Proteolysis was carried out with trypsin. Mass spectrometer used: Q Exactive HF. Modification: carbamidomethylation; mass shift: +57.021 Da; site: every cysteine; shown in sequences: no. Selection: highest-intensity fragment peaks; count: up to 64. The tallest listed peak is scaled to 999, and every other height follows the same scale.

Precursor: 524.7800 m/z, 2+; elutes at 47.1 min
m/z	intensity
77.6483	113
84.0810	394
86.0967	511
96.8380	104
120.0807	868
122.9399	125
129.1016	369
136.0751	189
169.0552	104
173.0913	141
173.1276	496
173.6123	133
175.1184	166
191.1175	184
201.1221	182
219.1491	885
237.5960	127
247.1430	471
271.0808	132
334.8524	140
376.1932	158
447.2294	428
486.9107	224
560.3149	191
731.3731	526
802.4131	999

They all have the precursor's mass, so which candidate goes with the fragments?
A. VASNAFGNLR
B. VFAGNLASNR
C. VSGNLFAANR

B; VFAGNLASNR.

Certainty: 99%
Interpreted peaks:
802.4131,y8+
219.1491,a2+
120.0807,immonium F
731.3731,y7+
86.0967,immonium L/I
247.1430,b2+
447.2294,y4+
560.3149,y5+
175.1184,y1+
376.1932,y3+